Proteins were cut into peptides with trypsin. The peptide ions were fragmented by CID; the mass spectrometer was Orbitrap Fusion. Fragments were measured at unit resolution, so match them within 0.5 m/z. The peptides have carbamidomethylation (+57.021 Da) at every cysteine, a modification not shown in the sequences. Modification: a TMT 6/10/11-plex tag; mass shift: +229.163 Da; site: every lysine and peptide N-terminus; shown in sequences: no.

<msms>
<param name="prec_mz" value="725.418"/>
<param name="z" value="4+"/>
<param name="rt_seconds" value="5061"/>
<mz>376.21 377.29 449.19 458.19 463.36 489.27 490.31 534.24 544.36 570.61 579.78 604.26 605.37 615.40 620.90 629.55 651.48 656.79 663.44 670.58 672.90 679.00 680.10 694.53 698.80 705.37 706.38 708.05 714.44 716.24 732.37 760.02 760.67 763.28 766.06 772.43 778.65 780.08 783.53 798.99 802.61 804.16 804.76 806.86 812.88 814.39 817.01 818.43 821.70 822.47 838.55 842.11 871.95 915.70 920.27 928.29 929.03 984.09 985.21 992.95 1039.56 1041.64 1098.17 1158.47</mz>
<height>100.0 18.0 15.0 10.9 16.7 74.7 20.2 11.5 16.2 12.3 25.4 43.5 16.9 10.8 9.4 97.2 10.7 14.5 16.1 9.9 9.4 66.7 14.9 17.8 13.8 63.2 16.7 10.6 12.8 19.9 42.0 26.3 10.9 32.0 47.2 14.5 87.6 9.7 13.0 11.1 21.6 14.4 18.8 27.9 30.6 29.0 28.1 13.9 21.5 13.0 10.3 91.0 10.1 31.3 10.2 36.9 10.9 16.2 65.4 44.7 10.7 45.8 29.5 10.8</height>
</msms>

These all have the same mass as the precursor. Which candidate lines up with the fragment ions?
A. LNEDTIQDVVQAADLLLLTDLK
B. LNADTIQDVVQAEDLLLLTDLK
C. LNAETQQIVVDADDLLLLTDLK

Answer: A
How many b and y ions does each candidate match? 15 for A, 7 for B and 7 for C.

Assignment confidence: 99%
Annotation: y(1) (376.21) | y(2) (489.27) | y(3) (604.26) | y(4) (705.37) | y(5) (818.43) | y(11)++ (708.05) | y(12)++ (772.43) | y(13)++ (821.70) | y(15)++ (929.03) | y(16)++ (992.95) | b(8) (1158.47) | b(12)++ (778.65) | b(13)++ (814.39) | y(1) 13C (377.29) | y(2) 13C (490.31) | y(3) 13C (605.37) | y(4) 13C (706.38)